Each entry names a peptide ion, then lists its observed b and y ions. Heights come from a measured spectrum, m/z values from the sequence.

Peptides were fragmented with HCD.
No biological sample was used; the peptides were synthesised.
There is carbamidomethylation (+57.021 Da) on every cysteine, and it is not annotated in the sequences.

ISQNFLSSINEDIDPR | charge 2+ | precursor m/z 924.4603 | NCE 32
  175.119 = 4 y1
  201.123 = 1 b2
  272.172 = 100 y2
  387.199 = 2 y3
  443.225 = 3 b4
  500.283 = 3 y4
  573.275 = 4 y10++
  590.293 = 6 b5
  615.310 = 3 y5
  744.352 = 2 y6
  858.395 = 8 y7
  971.479 = 4 y8
  1058.511 = 9 y9
  1145.543 = 21 y10
  1258.627 = 12 y11
  1405.696 = 4 y12
  1519.739 = 3 y13

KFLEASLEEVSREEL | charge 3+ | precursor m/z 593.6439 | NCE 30
  132.102 = 30 y1
  276.171 = 3 b2
  338.687 = 2 b6++
  366.698 = 6 y6++
  389.255 = 5 b3
  459.750 = 5 b8++
  518.297 = 8 b4
  524.271 = 3 b9++
  546.288 = 15 y4
  589.334 = 11 b5
  633.320 = 100 y5
  676.366 = 43 b6
  695.372 = 7 b12++
  732.389 = 56 y6
  759.894 = 14 b13++
  789.451 = 41 b7
  824.415 = 35 b14++
  861.431 = 55 y7
  918.493 = 29 b8
  990.474 = 25 y8
  1047.536 = 31 b9

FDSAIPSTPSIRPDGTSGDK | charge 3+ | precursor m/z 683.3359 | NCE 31
  147.113 = 3 y1
  263.103 = 6 b2
  350.135 = 6 b3
  421.172 = 9 b4
  534.256 = 3 b5
  564.262 = 3 y6
  615.310 = 5 y12++
  665.833 = 4 y13++
  709.350 = 4 y14++
  757.876 = 100 y15++
  776.342 = 1 y8
  814.418 = 7 y16++
  849.936 = 1 y17++
  893.453 = 4 y18++
  893.934 = 4 b18++
  1229.612 = 5 y12

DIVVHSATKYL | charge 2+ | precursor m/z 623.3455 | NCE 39
  132.102 = 5 y1
  229.118 = 100 b2
  295.165 = 27 y2
  328.187 = 51 b3
  410.222 = 10 y7++
  423.260 = 7 y3
  427.255 = 7 b4
  459.756 = 2 y8++
  476.267 = 5 b9++
  509.290 = 1 y9++
  524.308 = 4 y4
  564.314 = 12 b5
  651.346 = 9 b6
  682.377 = 6 y6
  722.383 = 5 b7
  819.436 = 9 y7
  823.431 = 5 b8
  918.504 = 3 y8
  951.526 = 3 b9
  1017.573 = 2 y9

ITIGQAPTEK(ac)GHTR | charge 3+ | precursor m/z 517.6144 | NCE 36
  175.119 = 5 y1
  215.139 = 24 b2
  276.167 = 8 y2
  320.680 = 1 y5++
  385.201 = 1 y6++
  413.226 = 5 y3
  435.725 = 7 y7++
  470.247 = 23 y4
  484.251 = 67 y8++
  519.770 = 18 y9++
  612.310 = 5 y11++
  640.353 = 19 y5
  769.395 = 15 y6
  870.443 = 26 y7
  967.496 = 100 y8
  1038.533 = 27 y9
  1223.613 = 9 y11

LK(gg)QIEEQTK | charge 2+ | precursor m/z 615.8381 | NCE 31
  147.113 = 8 y1
  248.160 = 17 y2
  356.229 = 25 b2
  376.219 = 10 y3
  484.288 = 27 b3
  505.262 = 20 y4
  559.296 = 43 y8++
  597.372 = 7 b4
  634.304 = 38 y5
  726.414 = 4 b5
  747.388 = 53 y6
  855.457 = 5 b6
  875.447 = 100 y7
  983.516 = 4 b7
  1084.563 = 3 b8
  1117.585 = 11 y8

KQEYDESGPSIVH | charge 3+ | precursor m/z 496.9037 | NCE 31
  156.077 = 46 y1
  255.145 = 33 y2
  257.161 = 5 b2
  276.661 = 100 y5++
  305.171 = 18 y6++
  332.650 = 4 b5++
  348.687 = 2 y7++
  368.229 = 10 y3
  386.203 = 13 b3
  440.688 = 1 b7++
  455.261 = 40 y4
  549.267 = 13 b4
  552.314 = 51 y5
  609.336 = 39 y6
  664.294 = 59 b5
  696.367 = 21 y7
  793.336 = 29 b6
  825.410 = 2 y8
  880.368 = 5 b7
  937.390 = 7 b8

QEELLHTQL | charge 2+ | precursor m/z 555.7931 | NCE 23
  132.102 = 50 y1
  258.108 = 43 b2
  260.160 = 20 y2
  361.208 = 33 y3
  362.721 = 13 y6++
  387.151 = 17 b3
  490.246 = 67 b8++
  498.267 = 87 y4
  611.351 = 100 y5
  724.435 = 57 y6
  851.426 = 27 b7
  853.478 = 77 y7
  982.520 = 20 y8

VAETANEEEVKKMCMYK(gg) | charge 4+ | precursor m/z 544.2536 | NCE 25
  131.081 = 4 y1++
  171.113 = 76 b2
  261.156 = 8 y1
  300.155 = 14 b3
  401.203 = 17 b4
  472.240 = 25 b5
  551.764 = 29 y7++
  568.258 = 19 y12+++
  591.937 = 15 y13+++
  601.298 = 45 y8++
  625.620 = 30 y14+++
  665.819 = 76 y9++
  668.634 = 31 y15+++
  692.313 = 52 y16+++
  730.341 = 79 y10++
  794.862 = 60 y11++
  844.368 = 7 b8
  851.883 = 78 y12++
  887.402 = 76 y13++
  937.926 = 100 y14++